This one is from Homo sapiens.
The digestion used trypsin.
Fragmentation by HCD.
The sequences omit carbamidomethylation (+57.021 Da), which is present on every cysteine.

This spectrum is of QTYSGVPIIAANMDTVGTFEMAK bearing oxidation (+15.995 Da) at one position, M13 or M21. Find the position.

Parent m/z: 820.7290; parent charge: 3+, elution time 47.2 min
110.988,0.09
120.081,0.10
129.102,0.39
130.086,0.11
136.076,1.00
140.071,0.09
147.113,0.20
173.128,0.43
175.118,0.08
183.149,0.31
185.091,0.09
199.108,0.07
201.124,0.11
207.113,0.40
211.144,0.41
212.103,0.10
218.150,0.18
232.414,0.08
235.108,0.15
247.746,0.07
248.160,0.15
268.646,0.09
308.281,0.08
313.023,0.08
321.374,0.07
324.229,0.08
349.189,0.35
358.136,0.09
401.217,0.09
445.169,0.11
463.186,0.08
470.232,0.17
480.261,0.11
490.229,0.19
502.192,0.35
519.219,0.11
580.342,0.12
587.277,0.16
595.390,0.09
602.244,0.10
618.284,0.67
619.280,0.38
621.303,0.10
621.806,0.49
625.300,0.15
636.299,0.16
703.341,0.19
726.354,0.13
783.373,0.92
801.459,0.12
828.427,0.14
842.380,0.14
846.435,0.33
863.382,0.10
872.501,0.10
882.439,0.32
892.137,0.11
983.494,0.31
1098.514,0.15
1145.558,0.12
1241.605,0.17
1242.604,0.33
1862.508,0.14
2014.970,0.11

The modification is placed on M13, which gives QTYSGVPIIAANM(+15.99)DTVGTFEMAK. M13 fits y3 at 349.189, y7 at 783.373 and y8 at 882.439; the alternative, M21, fails to.

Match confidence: confident
Fragment assignments: 120.081 immonium F | 129.102 y1-18 | 130.086 y1-17 | 136.076 immonium Y | 147.113 y1 | 183.149 int PI-28 | 201.124 y2-17 | 211.144 int PI | 212.103 b2-18 | 218.150 y2 | 324.229 int PII | 349.189 y3 | 463.186 b4-17 | 519.219 b5-18 | 580.342 int PIIAAN | 618.284 b6-18 | 625.300 y5 | 636.299 b6 | 726.354 y6 | 783.373 y7 | 828.427 b8-18 | 846.435 b8 | 882.439 y8 | 983.494 y9 | 1098.514 y10